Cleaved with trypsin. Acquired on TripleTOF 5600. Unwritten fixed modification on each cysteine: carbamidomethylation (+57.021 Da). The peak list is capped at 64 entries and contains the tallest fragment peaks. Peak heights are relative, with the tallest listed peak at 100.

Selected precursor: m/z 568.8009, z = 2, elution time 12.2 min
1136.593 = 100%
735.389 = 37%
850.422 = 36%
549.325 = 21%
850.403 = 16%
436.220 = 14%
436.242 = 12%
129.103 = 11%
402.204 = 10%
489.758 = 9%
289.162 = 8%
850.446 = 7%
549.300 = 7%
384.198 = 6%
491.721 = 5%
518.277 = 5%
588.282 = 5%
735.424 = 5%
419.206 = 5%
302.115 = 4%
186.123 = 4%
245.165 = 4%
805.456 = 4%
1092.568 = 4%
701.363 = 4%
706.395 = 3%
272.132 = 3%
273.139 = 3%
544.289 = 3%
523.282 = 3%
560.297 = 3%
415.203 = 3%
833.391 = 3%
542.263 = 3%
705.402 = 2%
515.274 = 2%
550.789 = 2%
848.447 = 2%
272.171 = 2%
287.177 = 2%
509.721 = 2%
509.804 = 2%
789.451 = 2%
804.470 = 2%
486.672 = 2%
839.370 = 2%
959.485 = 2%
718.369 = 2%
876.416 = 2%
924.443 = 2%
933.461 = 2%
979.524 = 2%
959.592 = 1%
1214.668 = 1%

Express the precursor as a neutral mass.
A neutral mass of 1135.587 Da follows from (m/z − 1.00728) × 2.

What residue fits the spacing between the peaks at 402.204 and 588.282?
The distance between the peaks is 186.078, which fits the residue mass of tryptophan (W), 186.079.

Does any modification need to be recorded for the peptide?
Negative.

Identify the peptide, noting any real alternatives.
1. TGKDWIFGGR, probability 99%

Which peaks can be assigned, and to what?
289.162 [y3], 436.242 [y4], 549.325 [y5], 735.389 [y6], 850.422 [y7], 489.758 [y8²⁺], 518.277 [y9²⁺], 287.177 [b3], 402.204 [b4], 588.282 [b5], 701.363 [b6], 848.447 [b7], 272.132 [y3-NH3], 419.206 [y4-NH3], 718.369 [y6-NH3], 833.391 [y7-NH3], 384.198 [b4-H2O], 560.297 [precursor-NH3²⁺], 1136.593 [precursor], 415.203 [internal DWI]

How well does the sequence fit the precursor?
That is an error of +8.6 ppm, since the calculated m/z is 568.7960.